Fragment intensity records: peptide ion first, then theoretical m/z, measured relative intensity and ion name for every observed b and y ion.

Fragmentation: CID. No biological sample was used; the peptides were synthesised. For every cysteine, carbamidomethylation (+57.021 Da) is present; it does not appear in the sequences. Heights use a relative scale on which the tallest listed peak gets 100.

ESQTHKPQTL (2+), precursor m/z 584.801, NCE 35
217.082,3(b2)  345.140,8(b3)  362.211,11(y6++)  412.735,3(y7++)  446.188,5(b4)
458.261,81(y4)  468.730,24(b8++)  476.764,8(y8++)  519.254,100(b9++)  520.280,30(y9++)
711.342,46(b6)  723.415,27(y6)  824.462,35(y7)  936.453,5(b8)

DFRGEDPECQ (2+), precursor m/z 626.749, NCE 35
307.107,22(y2)  419.204,14(b3)  436.150,1(y3)  473.699,2(b8++)  476.225,1(b4)
495.701,3(y8++)  533.202,85(y4)  553.714,22(b9++)  569.235,4(y9++)  605.268,27(b5)
648.229,22(y5)  720.295,100(b6)  817.348,5(b7)  834.293,14(y7)  946.390,49(b8)
990.395,7(y8)  1106.421,46(b9)

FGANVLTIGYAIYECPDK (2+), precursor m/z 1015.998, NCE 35
359.193,4(y3)  390.177,1(b4)  489.246,5(b5)  519.223,10(y4)  602.330,6(b6)
648.266,7(y5)  703.377,4(b7)  771.879,2(y13++)  811.329,28(y6)  816.461,12(b8)
873.483,5(b9)  924.413,16(y7)  995.450,19(y8)  1036.546,2(b10)  1107.583,6(b11)
1158.514,20(y9)  1215.535,100(y10)  1220.667,9(b12)  1328.619,22(y11)  1383.731,3(b13)
1429.667,37(y12)  1512.773,6(b14)  1542.751,27(y13)  1641.819,4(y14)  1672.804,6(b15)

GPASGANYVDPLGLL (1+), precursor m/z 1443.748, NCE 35
512.344,6(y5)  555.252,3(b7)  627.371,4(y6)  718.315,5(b8)  726.440,1(y7)
817.384,13(b9)  889.503,3(y8)  932.411,100(b10)  1003.546,4(y9)  1131.604,2(y11)
1142.548,38(b12)  1199.569,16(b13)  1218.636,5(y12)  1289.674,2(y13)  1312.653,83(b14)

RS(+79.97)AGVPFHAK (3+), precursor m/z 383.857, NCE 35
276.121,2(b5++)  300.169,100(y5++)  324.107,1(b2)  349.703,2(y6++)  355.209,3(y3)
452.165,26(b4)  502.277,5(y4)  551.234,31(b5)  599.330,41(y5)

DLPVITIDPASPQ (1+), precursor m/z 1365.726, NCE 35
425.239,2(b4)  499.251,17(y5)  538.324,4(b5)  614.278,14(y6)  639.371,9(b6)
727.362,2(y7)  752.455,8(b7)  828.410,8(y8)  867.482,11(b8)  941.494,8(y9)
964.535,2(b9)  1035.572,9(b10)  1122.604,100(b11)  1137.615,17(y11)  1219.657,2(b12)

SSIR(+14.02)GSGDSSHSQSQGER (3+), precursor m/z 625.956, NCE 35
361.183,7(y3)  458.272,3(b4)  464.715,49(y8++)  489.242,8(y4)  508.231,6(y9++)
515.294,1(b5)  543.252,65(b11++)  551.747,92(y10++)  576.274,33(y5)  586.768,26(b12++)
602.326,5(b6)  637.771,1(y12++)  650.797,15(b13++)  659.347,2(b7)  681.287,2(y13++)
694.313,8(b14++)  704.332,34(y6)  709.798,9(y14++)  758.343,9(b15++)  774.374,97(b8)
786.854,4(b16++)  791.364,100(y7)  851.399,25(y16++)  861.406,12(b9)  928.423,8(y8)
948.438,39(b10)  1015.455,1(y9)  1085.497,4(b11)